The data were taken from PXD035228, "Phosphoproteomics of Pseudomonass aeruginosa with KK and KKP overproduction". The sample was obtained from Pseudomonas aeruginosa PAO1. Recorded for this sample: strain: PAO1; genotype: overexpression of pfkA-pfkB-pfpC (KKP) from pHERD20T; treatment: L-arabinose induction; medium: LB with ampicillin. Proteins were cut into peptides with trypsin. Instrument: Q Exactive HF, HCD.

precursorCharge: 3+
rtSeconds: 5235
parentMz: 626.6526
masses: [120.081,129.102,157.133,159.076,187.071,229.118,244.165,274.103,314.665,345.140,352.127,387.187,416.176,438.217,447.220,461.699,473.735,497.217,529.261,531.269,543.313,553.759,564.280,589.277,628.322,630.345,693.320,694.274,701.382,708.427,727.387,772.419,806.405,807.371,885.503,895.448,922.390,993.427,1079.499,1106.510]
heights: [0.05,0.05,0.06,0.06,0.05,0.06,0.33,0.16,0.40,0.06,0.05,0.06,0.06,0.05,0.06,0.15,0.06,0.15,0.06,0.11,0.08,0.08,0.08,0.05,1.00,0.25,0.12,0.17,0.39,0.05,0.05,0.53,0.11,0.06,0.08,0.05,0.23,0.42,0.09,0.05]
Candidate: [Acetyl]-NKS[Phospho]ELIDAIAASADIPK (0.90)
PTMs: acetylation on the N-terminus and phosphorylation on S3
Theoretical neutral mass: 1876.9183 Da
Bond coverage: 9 of 16
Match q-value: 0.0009
Protein match: DNA-binding protein HU-beta (hupB, P05384)
Protein positions: 2-18
Species: Pseudomonas aeruginosa
Precursor neutral mass: 1876.936 Da
Residues whose order the peaks leave open: N1-L5, A13-I15, P16-K17
Peaks accounted for:
129.102	y1-H2O
159.076	AS internal
187.071	DA internal
229.118	ID internal
244.165	y2
274.103	SAD internal
345.140	ASAD internal
387.187	SADI internal
461.699	b7^2+
497.217	b8^2+
543.313	y5
553.759	b9^2+
589.277	b10^2+
630.345	y6
694.274	b5
701.382	y7
772.419	y8
807.371	b6
885.503	y9
895.448	b8-H3PO4
922.390	b7
993.427	b8
1106.510	b9